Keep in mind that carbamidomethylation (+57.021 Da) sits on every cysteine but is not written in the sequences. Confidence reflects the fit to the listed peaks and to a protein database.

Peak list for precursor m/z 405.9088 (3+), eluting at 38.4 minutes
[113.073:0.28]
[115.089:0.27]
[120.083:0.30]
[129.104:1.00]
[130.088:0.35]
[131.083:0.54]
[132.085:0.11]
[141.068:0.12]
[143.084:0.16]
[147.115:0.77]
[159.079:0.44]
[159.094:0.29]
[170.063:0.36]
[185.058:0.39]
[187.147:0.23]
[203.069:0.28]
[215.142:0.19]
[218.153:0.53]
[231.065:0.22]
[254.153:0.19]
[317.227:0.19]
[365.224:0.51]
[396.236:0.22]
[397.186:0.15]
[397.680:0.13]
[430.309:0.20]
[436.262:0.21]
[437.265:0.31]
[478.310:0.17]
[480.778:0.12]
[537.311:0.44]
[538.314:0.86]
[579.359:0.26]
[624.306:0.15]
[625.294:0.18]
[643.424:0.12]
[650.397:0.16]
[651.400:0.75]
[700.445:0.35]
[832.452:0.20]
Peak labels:
y(1)+ +K 147.115
y(4)+ +LGL 430.309
y(8)+ 832.452
y(9)++ +K 480.778
b(2)+ +AA 143.084
y(1)-H2O+ 129.104
y(1)-NH3+ 130.088
a(2)+ 115.089
Candidates, best first:
- AAIKN[Deamidated]GTELGLK (prob. 0.85)
- something else (prob. 0.15)
Elemental formula: C53H94N14O18; Theoretical neutral mass: 1214.6871 Da; Precursor mass error: +14.4 ppm; Share of listed intensity explained: 24%; Bond coverage: 5 of 11; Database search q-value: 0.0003; Protein match: Adenylate kinase (adk, A0A1D2KD15); Organism: Brochothrix thermosphacta; Observed mass: 1214.705 Da; Stretches of unproven order: N5-E8, L9-L11

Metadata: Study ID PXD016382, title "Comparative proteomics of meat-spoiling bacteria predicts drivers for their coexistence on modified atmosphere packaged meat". Sample conditions: material: bacterial cells; medium: meat simulation medium; time: exponential growth phase. Protease used: trypsin. Spectra were recorded on Q Exactive HF-X using HCD fragmentation.